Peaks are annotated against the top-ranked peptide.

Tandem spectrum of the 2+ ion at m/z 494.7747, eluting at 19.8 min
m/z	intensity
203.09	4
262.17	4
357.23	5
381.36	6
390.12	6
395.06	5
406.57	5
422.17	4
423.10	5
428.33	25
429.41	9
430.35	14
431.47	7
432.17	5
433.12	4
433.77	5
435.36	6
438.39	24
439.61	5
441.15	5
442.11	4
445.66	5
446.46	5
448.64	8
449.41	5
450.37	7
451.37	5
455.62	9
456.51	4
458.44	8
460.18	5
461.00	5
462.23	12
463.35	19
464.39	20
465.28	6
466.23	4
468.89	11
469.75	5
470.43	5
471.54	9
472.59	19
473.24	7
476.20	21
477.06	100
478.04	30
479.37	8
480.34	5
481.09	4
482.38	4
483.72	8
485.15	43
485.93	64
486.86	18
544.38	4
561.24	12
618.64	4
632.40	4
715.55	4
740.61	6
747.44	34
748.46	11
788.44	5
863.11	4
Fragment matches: 262.17 y2, 357.23 b3, 390.12 y3, 438.39 y7²⁺, 485.93 precursor-H2O²⁺, 632.40 y5, 747.44 y6, 748.46 y6 13C
Plausible peptides:
#1 LKDELQSR	98%
Modifications: none
Calculated mass: 987.5349 Da
Precursor error: -0.1 ppm
Intensity explained: 21%
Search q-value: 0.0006
Measured neutral mass: 987.535 Da
Order not shown by the fragments: E4-L5, S7-R8

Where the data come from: Source species: Clostridioides difficile 050-P50-2011. Protease: trypsin. Instrument used: LTQ Orbitrap Elite. Fragmentation used: CID. Fragments were measured at unit resolution, so match them within 0.5 m/z.